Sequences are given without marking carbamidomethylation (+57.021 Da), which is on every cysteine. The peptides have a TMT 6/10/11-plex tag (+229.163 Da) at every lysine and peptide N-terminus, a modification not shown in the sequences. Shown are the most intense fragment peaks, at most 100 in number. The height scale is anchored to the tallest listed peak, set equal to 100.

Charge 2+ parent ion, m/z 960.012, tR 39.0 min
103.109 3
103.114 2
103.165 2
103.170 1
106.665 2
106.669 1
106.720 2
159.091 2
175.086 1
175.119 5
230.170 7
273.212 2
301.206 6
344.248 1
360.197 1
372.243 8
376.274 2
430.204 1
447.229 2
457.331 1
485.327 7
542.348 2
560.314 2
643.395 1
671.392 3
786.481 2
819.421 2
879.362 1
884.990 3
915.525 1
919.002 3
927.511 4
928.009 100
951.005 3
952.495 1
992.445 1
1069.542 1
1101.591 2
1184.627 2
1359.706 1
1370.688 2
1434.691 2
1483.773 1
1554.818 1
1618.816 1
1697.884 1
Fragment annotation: 175.12 y1; 230.17 intact tag; 273.21 a1; 301.21 b1; 344.25 a2; 360.20 y3; 372.24 b2; 430.20 y4-NH3; 447.23 y4; 457.33 a3; 485.33 b3; 542.35 b4; 560.31 y5; 643.40 a5; 671.39 b5; 786.48 y7; 915.53 y8; 928.01 parent-CH4SO²⁺; 951.01 parent-H2O²⁺; 1101.59 y10; 1184.63 y11-CH4SO; 1359.71 b11; 1370.69 y13-CH4SO; 1434.69 y13; 1483.77 y14-CH4SO; 1554.82 y15-CH4SO; 1618.82 y15
Interpretation: AALGEM(ox)GEELILSGQR
Probability correct: 99%
Not ruled out: none
Modified residues: oxidation on M6
Calculated mass: 1918.0033 Da
Matched intensity: 82%
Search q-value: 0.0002
Measured neutral mass: 1918.009 Da
Order taken from the database: G7-E8, G14-Q15

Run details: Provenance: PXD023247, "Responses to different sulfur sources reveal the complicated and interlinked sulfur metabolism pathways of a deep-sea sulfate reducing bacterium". Derived from Oceanidesulfovibrio marinus. The sample: run type: fraction series; strain: CS1; material: cells. Peptides were generated by digestion with trypsin. The mass spectrometer used was Q Exactive Plus, with HCD as the fragmentation method.